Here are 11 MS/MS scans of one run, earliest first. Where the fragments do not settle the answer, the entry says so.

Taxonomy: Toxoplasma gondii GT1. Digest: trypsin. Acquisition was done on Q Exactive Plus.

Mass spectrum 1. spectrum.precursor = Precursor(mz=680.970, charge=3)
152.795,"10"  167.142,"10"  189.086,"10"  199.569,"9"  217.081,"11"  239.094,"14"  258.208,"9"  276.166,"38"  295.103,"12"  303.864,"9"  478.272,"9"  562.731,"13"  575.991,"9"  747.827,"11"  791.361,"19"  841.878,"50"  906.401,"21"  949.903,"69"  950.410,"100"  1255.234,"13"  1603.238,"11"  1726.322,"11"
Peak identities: 276.166 y2, 747.827 y12^2, 791.361 y13^2, 841.878 y14^2, 906.401 y15^2, 949.903 y16^2, 189.086 int(TS), 217.081 int(SE), 950.410 y16^2 iso1
Suggested sequence: AASETSERESEEQTTETR
Posterior probability: 90%
Intensity explained: 70%; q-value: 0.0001; Observed mass: 2039.888 Da

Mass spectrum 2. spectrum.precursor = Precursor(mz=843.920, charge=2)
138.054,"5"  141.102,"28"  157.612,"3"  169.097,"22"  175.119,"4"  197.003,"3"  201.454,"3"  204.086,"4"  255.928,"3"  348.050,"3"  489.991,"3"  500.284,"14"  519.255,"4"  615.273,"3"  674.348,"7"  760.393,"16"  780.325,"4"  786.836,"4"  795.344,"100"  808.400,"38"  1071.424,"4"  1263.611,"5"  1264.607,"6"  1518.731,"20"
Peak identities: 500.284 y4, 674.348 y6, 1263.611 y13, 1518.731 y16, 808.400 y17^2, 169.097 b2, 141.102 a2, 1264.607 y13 iso1
Suggested sequence: APPSASSSASAVSSPQQK
Posterior probability: 90%
Intensity explained: 46%; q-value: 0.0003; Observed mass: 1685.825 Da

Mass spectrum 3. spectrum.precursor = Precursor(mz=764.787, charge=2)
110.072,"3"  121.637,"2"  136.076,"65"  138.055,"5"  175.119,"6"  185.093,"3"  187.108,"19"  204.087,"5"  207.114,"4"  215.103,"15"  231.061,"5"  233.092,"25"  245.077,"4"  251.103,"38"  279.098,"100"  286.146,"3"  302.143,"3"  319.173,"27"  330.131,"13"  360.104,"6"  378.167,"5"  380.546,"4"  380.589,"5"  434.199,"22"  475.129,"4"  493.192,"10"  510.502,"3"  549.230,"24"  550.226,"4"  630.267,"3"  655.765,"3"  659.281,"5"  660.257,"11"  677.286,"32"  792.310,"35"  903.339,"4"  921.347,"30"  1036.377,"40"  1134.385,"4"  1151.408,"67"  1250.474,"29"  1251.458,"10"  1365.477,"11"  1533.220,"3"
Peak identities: 175.119 y1, 319.173 y3, 434.199 y4, 549.230 y5, 677.286 y6, 792.310 y7, 921.347 y8, 1036.377 y9, 1151.408 y10, 1250.474 y11, 279.098 b2, 378.167 b3, 493.192 b4, 302.143 y3-NH3, 659.281 y6-H2O, 660.257 y6-NH3, 903.339 y8-H2O, 1134.385 y10-NH3, 251.103 a2, 187.108 int(DV-CO), 215.103 int(DV), 231.061 int(DD), 245.077 int(DE), 330.131 int(DVD), 360.104 int(DDE), 475.129 int(DDED), 136.076 imm Y
Suggested sequence: YDVDDEDQDDSGR
Posterior probability: 99%
Intensity explained: 87%; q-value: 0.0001; Observed mass: 1527.559 Da

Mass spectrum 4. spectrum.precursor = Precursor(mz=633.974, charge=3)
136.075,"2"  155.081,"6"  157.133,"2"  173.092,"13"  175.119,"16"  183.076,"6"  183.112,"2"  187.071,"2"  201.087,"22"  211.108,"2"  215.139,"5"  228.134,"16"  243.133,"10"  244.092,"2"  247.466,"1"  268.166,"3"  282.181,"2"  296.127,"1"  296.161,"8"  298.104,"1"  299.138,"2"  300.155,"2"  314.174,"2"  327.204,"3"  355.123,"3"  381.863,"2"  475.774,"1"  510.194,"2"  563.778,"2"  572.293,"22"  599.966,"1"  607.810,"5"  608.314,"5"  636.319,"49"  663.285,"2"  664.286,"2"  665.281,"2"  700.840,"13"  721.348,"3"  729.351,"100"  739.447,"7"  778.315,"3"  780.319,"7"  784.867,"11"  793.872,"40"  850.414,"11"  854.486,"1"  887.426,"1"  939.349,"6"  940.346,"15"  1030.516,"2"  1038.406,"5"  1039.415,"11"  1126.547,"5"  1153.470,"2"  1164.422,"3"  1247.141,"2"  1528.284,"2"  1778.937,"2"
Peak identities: 175.119 y1, 572.293 y10^2, 607.810 y11^2, 636.319 y12^2, 700.840 y13^2, 729.351 y14^2, 793.872 y15^2, 850.414 y16^2, 201.087 b2, 314.174 b3, 887.426 y7-NH3, 1126.547 y10-NH3, 563.778 y10-NH3^2, 784.867 y15-H2O^2, 183.076 b2-H2O, 296.161 b3-H2O, 173.092 a2, 187.071 int(EG), 215.139 int(LE-CO), 243.133 int(LE), 244.092 int(GEG), 300.155 int(LEG), 608.314 y11^2 iso1
Suggested sequence: EALEGEGAPAASREEVER
Posterior probability: 90%
Intensity explained: 73%; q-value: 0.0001; Observed mass: 1898.900 Da

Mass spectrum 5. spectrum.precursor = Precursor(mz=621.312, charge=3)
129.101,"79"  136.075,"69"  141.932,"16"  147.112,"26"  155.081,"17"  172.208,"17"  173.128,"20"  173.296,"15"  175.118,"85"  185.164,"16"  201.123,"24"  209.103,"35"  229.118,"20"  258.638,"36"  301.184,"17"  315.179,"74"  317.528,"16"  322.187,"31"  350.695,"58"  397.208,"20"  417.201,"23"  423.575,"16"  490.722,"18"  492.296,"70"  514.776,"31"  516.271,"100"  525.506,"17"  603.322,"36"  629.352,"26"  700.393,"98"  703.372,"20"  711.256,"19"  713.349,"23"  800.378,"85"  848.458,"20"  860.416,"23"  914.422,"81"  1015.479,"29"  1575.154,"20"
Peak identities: 147.112 y1, 397.208 y3, 713.349 y6, 800.378 y7, 914.422 y8, 1015.479 y9, 209.103 b2, 417.201 b4, 516.271 b5, 258.638 b5^2, 629.352 b6, 315.179 b6^2, 700.393 b7, 350.695 b7^2, 129.101 y1-H2O, 136.075 imm Y
Suggested sequence: HAHAVLAFTNSTTNSYK
Posterior probability: 99%
Intensity explained: 59%; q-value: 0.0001; Observed mass: 1860.914 Da

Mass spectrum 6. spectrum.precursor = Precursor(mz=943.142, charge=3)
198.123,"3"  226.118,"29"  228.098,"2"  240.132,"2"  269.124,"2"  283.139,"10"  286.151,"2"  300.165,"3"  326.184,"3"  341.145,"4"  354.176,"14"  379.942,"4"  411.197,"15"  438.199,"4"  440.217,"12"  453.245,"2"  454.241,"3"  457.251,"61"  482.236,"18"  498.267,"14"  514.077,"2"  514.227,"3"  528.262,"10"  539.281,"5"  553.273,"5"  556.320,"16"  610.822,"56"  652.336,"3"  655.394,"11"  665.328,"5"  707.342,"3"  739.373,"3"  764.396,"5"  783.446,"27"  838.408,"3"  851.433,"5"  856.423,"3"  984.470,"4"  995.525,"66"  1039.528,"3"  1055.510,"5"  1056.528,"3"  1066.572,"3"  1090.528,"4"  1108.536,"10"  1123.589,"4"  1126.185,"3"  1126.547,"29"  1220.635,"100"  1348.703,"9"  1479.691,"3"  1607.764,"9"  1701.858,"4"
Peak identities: 457.251 y4, 556.320 y5, 655.394 y6, 783.446 y8, 995.525 y10, 498.267 y10^2, 1066.572 y11, 1123.589 y12, 1220.635 y13, 610.822 y13^2, 1348.703 y15, 1701.858 y20, 851.433 y20^2, 856.423 b11, 984.470 b12, 1055.510 b13, 1126.547 b14, 1479.691 b19, 1607.764 b21, 440.217 y4-NH3, 514.227 b7-H2O, 838.408 b11-H2O, 1108.536 b14-H2O, 198.123 int(PQ-CO), 226.118 int(PQ), 240.132 int(AAP), 269.124 int(GPGG), 283.139 int(PQG), 341.145 int(GAPD), 354.176 int(PAGGA), 411.197 int(PAGGAG), 438.199 int(PGAPD), 453.245 int(PGGLQ), 539.281 int(PDGAVV)
Suggested sequence: ASTGASGPGGLQAAPAGGAGAPGAPDGAVVPQGR
Posterior probability: 90%
Intensity explained: 87%; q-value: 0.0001; Observed mass: 2826.404 Da

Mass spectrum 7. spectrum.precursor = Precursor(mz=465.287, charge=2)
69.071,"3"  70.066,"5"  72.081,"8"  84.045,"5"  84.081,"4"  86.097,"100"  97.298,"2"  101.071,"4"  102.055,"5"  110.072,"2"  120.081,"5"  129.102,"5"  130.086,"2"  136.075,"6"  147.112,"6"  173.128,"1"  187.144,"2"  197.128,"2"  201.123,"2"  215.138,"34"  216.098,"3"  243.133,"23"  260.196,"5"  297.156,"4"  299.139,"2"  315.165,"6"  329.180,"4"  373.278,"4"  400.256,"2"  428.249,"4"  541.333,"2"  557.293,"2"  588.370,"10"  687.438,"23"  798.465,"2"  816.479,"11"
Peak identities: 147.112 y1, 260.196 y2, 373.278 y3, 215.138 b2, 329.180 b3, 557.293 b5, 129.102 y1-H2O, 130.086 y1-NH3, 197.128 b2-H2O, 187.144 a2, 84.081 imm K-NH3, 86.097 imm L/I
Suggested sequence: TLNDLLLK
Posterior probability: 98%
Intensity explained: 55%; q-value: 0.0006; Observed mass: 928.559 Da

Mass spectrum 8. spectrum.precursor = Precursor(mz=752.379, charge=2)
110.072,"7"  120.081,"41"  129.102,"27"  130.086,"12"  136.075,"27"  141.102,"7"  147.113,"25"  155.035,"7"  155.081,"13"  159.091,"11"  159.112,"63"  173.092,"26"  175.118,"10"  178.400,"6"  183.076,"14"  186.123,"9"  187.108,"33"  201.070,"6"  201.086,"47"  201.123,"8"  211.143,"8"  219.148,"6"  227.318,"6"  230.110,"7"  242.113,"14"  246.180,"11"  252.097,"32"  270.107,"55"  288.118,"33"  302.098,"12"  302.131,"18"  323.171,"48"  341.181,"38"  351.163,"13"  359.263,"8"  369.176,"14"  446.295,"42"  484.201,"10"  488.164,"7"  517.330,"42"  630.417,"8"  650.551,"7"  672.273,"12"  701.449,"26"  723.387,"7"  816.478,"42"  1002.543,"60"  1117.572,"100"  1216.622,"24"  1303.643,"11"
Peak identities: 147.113 y1, 246.180 y2, 359.263 y3, 446.295 y4, 517.330 y5, 630.417 y6, 701.449 y7, 816.478 y8, 1002.543 y10, 1117.572 y11, 1216.622 y12, 201.086 b2, 288.118 b3, 129.102 y1-H2O, 130.086 y1-NH3, 183.076 b2-H2O, 270.107 b3-H2O, 369.176 b4-H2O, 484.201 b5-H2O, 173.092 a2, 159.112 int(SV-CO), 187.108 int(SV), 201.123 int(SL), 302.098 int(DGE), 302.131 int(SVD)
Suggested sequence: EASVDGEDALASLVK
Posterior probability: 99%
Intensity explained: 68%; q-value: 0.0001; Observed mass: 1502.743 Da

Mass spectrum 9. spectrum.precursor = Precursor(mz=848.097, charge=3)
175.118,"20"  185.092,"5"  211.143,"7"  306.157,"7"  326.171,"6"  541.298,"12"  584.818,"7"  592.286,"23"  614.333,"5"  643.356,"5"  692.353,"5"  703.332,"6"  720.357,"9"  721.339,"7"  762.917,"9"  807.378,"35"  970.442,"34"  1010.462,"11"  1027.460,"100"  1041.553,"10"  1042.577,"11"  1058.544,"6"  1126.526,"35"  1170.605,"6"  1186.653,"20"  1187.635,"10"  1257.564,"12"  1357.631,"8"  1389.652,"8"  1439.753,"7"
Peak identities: 175.118 y1, 306.157 y2, 592.286 y5, 720.357 y6, 807.378 y7, 970.442 y8, 1027.460 y9, 1126.526 y10, 1257.564 y11, 541.298 b6, 1186.653 b12, 643.356 b13^2, 584.818 b12-H2O^2, 211.143 int(PL)
Suggested sequence: AVADALGKPLSYVMVGYSQTGQMR
Posterior probability: 90%
Intensity explained: 73%; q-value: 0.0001; Observed mass: 2541.269 Da

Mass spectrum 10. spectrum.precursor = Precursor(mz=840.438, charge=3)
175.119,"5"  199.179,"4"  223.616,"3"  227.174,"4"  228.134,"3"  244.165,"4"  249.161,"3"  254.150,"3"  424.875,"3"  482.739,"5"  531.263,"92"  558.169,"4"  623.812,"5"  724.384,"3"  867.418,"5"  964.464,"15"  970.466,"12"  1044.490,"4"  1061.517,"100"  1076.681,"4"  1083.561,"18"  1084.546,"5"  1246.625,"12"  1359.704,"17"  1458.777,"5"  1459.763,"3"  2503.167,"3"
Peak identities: 175.119 y1, 867.418 y7, 964.464 y8, 482.739 y8^2, 1061.517 y9, 531.263 y9^2, 228.134 b3, 970.466 b10, 1083.561 b11, 1246.625 b12, 623.812 b12^2, 1359.704 b13, 1458.777 b14, 1044.490 y9-NH3
Suggested sequence: AGVANVGTHYIYLVPPNC[Carbamidomethyl]SLFAR
Posterior probability: 90%
Intensity explained: 87%; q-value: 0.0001; Observed mass: 2518.292 Da

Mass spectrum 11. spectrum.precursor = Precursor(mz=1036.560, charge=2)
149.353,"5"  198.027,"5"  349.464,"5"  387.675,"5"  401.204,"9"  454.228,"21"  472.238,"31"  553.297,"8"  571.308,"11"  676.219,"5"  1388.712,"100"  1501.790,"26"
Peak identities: 1388.712 y14, 1501.790 y15, 401.204 b4, 472.238 b5, 571.308 b6, 454.228 b5-H2O, 553.297 b6-H2O
Suggested sequence: DTLAAVIPTGGGTLSPGFLER
Posterior probability: 60%
Observed mass: 2071.105 Da